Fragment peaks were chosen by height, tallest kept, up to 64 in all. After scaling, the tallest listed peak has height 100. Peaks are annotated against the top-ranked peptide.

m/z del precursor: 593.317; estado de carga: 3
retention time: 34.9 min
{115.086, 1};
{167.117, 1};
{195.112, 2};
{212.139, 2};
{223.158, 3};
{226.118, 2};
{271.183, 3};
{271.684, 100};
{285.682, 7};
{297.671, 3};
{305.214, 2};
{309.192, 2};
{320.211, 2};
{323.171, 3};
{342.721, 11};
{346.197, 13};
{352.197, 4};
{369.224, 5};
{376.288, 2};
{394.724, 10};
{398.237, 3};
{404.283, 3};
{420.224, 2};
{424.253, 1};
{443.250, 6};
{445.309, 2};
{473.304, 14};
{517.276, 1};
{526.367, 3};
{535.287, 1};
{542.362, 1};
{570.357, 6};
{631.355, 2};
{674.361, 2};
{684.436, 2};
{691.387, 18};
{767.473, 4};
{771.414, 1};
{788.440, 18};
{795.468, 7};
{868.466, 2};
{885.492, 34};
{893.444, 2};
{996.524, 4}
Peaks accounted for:
* 369.224 = y3 +PPR
* 297.671 = y5^2 +PQ
* 691.387 = y6 +P
* 346.197 = y6^2
* 788.440 = y7 +P
* 394.724 = y7^2
* 885.492 = y8 +P
* 443.250 = y8^2
* 404.283 = b1 +(tmtpro)-V
* 893.444 = b5
* 352.197 = y3-NH3
* 674.361 = y6-NH3
* 771.414 = y7-NH3
* 868.466 = y8-NH3
* 996.524 = y9-NH3
* 473.304 = b2-H3PO4
* 570.357 = b3-H3PO4
* 795.468 = b5-H3PO4
* 376.288 = a1
* 167.117 = internal PP-CO
* 195.112 = internal PP
* 226.118 = internal PQ
* 323.171 = internal PPQ
* 420.224 = internal PPQP
* 517.276 = internal PPQPP
* 305.214 = intact tag
Possible identities: {"(tmtpro)-VS(ph)PPQPPPPQPPR": "99%"}
Calculated monoisotopic mass: 1776.9249 Da | Explained intensity: 53% | Species: Homo sapiens | Precursor neutral mass: 1776.929 Da

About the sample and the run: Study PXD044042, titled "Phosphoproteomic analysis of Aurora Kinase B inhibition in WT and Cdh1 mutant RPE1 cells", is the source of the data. The specimen is from Homo sapiens. Experimental condition: strain: RPE1; material: cells; tmt mix: wild type and Cdh1 mutant, barasertib and untreated. Digestion enzyme: trypsin. The instrument in this experiment was Orbitrap Eclipse; ions were fragmented by HCD.